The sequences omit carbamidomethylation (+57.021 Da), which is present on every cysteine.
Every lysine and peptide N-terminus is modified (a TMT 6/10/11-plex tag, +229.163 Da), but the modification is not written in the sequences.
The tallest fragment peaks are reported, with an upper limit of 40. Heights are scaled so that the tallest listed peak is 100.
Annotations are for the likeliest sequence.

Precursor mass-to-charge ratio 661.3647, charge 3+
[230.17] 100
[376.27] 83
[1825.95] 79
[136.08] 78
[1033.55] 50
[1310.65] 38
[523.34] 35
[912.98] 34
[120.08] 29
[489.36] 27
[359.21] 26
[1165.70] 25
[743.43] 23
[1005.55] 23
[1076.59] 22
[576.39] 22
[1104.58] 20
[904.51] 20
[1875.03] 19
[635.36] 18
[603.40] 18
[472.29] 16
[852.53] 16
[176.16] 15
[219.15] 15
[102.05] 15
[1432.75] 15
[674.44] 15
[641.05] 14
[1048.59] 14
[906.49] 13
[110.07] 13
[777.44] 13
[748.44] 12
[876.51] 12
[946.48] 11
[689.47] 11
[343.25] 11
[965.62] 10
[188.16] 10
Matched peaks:
102.05 → Imm-E
120.08 → Imm-F
136.08 → Imm-Y
230.17 → intact tag
343.25 → b1
376.27 → y1
523.34 → y2
743.43 → y4
777.44 → b4
906.49 → b5
946.48 → b6-NH3
1048.59 → a7
1076.59 → b7
Match: IYRDEGLYGYFK (almost certain)
Theoretical neutral mass: 1981.0715 Da
Precursor mass error: +0.4 ppm
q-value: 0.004
Precursor neutral mass: 1981.072 Da
Order not fixed by the main ion series: Y2-D4, G6-L7, G9-Y10

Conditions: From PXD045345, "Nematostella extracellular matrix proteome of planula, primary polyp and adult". Source organism: Nematostella vectensis. Experimental condition: material: decellularized mesoglea (extracellular matrix). Proteins were cut into peptides with trypsin. Spectrometer: Q Exactive.